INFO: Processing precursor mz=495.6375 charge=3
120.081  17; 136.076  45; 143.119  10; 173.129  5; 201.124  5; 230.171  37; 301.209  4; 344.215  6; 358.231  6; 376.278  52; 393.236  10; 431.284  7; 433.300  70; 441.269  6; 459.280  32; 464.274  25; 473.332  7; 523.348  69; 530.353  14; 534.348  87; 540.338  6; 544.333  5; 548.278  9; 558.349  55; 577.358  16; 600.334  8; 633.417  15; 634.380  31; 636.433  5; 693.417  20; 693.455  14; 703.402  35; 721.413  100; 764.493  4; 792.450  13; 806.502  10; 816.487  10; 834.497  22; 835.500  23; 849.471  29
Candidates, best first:
#1 [TMT6plex]-AGTVYAGIFK[TMT6plex] [0.99]
Modifications: a TMT 6/10/11-plex tag on the N-terminus and a TMT 6/10/11-plex tag on K10
Molecular formula: C65[13C]8H115N13[15N]2O17
Error: +6.9 ppm
Share of listed intensity explained: 61%
Bond coverage: 9 of 9
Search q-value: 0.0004
Fragment assignments: [(120.08, "immonium F"), (136.08, "immonium Y"), (173.13, "internal TV-CO"), (201.12, "internal TV"), (230.17, "tag ion"), (301.21, "b1"), (358.23, "b2"), (376.28, "y1"), (431.28, "a3"), (441.27, "b3-H2O"), (459.28, "b3"), (523.35, "y2"), (530.35, "a4"), (540.34, "b4-H2O"), (558.35, "b4"), (636.43, "y3"), (693.42, "a5"), (693.46, "y4"), (703.40, "b5-H2O"), (721.41, "b5"), (764.49, "y5"), (792.45, "b6"), (849.47, "b7")]

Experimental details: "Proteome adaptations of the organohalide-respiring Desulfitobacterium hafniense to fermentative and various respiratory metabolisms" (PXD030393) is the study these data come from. The material is from Desulfitobacterium hafniense DCB-2. Conditions of this sample: strain: DCB-2; material: cells; extract: OFF-Gel peptide fraction; fraction: 12. Digestion of the proteins employed trypsin. Measured on Orbitrap Fusion Lumos (HCD).